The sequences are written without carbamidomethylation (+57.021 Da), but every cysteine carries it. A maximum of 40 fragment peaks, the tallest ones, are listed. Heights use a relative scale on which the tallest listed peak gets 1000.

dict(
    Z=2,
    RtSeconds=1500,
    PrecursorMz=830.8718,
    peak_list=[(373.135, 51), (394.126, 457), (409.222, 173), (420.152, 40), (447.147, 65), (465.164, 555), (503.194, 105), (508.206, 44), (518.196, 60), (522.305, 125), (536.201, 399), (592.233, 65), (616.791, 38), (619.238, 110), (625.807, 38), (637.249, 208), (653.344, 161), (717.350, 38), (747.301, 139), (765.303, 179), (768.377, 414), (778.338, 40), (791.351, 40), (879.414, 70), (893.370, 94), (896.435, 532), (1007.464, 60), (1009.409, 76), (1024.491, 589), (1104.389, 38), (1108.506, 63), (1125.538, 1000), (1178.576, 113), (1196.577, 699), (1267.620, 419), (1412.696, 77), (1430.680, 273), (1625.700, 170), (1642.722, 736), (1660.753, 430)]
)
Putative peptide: DDYAATQQDMLYAR
Match confidence: firm, 99%
Formula: C70H105N19O26S | Mass error: +5.5 ppm | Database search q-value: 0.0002 | Observed mass: 1659.729 Da | Order taken from the database: Y12-R14
Fragment annotation: 409.22 y3 | 522.31 y4 | 653.34 y5 | 768.38 y6 | 896.44 y7 | 1024.49 y8 | 1125.54 y9 | 1196.58 y10 | 1267.62 y11 | 1430.68 y12 | 394.13 b3 | 465.16 b4 | 536.20 b5 | 637.25 b6 | 765.30 b7 | 893.37 b8 | 879.41 y7-17 | 1007.46 y8-17 | 1108.51 y9-17 | 1178.58 y10-18 | 447.15 b4-18 | 518.20 b5-18 | 619.24 b6-18 | 747.30 b7-18 | 508.21 a5 | 503.19 int QQDM

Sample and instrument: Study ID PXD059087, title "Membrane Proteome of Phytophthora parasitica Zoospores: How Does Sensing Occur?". The sample originates from Phytophthora nicotianae. Flagella and cell bodies separated, membrane proteins enriched (Mem-PER kit), SDS-PAGE gel bands trypsin-digested, C18 desalted; nanoElute C18 Aurora column, timsTOF Pro, positive DDA-PASEF, PEAKS label-free quantification. Sample details: material: zoospore flagella membrane fraction; time: zoospore stage; medium: V8 liquid medium, then 2% water agar for 7 days, zoospores released in water; extract: membrane-enriched (Mem-PER), SDS-PAGE gel band in-gel tryptic digest. The sample was digested using trypsin. Which instrument? timsTOF Pro.